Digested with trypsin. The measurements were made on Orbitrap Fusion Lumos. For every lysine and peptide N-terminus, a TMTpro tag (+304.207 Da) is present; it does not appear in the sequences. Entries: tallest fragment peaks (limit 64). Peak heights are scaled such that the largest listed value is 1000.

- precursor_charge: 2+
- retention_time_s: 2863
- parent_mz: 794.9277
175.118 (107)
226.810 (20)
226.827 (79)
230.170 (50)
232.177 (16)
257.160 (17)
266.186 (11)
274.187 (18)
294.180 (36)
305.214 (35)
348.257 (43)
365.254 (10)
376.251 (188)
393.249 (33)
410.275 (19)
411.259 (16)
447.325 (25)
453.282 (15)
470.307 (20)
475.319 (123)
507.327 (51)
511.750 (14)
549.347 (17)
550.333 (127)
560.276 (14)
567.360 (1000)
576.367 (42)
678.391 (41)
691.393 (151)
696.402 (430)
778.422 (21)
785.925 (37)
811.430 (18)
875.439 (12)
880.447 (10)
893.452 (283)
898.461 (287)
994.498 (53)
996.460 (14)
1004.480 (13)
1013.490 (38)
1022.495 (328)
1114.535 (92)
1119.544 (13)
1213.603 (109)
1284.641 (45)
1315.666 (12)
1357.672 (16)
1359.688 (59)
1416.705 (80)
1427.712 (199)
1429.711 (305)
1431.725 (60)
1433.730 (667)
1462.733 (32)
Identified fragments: 175.118 = y1 +R, 274.187 = y2 +V, 470.307 = y4 +PV, 567.360 = y5 +P, 696.402 = y6 +E, 811.430 = y7 +D, 898.461 = y8 +S, 1013.490 = y9 +D, 1114.535 = y10 +T, 1213.603 = y11 +V, 376.251 = b1 +A, 475.319 = b2 +V, 576.367 = b3 +T, 691.393 = b4 +D, 778.422 = b5 +S, 893.452 = b6 +D, 1022.495 = b7 +E, 1119.544 = b8 +P, 1315.666 = b10 +PV, 257.160 = y2-NH3, 453.282 = y4-NH3, 550.333 = y5-NH3, 678.391 = y6-H2O, 880.447 = y8-H2O, 996.460 = y9-NH3, 875.439 = b6-H2O, 1004.480 = b7-H2O, 348.257 = a1, 447.325 = a2, 994.498 = a7, 785.925 = precursor-H2O^2+, 294.180 = int. PPV, 393.249 = int. PPVV, 305.214 = whole tag
Best match: AVTDSDEPPVVR
Conf.: almost certain, 99%
Chemical formula: C62[13C]7H114N16[15N]2O24
Precursor mass error: -1.3 ppm
Share of listed intensity explained: 68%
Backbone bonds with an ion: 10 of 11
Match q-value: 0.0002